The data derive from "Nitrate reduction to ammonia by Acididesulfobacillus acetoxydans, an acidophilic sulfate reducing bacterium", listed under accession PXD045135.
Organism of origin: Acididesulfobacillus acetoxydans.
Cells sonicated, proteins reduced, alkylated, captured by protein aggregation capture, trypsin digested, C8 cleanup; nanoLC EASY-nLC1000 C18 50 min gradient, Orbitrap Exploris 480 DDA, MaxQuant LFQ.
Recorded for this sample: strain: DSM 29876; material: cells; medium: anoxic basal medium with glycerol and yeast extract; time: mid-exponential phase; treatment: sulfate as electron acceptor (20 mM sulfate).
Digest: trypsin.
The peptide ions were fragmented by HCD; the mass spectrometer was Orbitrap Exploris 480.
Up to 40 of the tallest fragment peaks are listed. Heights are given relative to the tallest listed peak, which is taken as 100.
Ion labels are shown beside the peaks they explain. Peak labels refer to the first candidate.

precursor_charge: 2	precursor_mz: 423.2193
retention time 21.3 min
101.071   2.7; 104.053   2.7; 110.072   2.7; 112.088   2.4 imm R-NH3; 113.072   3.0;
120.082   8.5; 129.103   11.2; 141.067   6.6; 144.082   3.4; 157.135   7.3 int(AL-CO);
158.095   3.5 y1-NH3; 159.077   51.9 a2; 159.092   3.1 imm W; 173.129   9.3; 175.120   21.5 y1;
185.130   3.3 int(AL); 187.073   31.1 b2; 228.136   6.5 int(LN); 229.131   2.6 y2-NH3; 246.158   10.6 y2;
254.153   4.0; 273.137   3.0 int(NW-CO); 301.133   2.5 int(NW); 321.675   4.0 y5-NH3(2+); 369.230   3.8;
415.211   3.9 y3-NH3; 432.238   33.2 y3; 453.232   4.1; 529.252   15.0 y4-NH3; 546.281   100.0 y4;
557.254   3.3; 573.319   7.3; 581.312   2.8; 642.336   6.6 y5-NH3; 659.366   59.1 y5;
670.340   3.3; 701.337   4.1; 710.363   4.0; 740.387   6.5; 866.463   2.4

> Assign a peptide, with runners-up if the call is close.
1. DALNWAR, 99%

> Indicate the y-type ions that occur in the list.
y1, y2, y3, y4 and y5.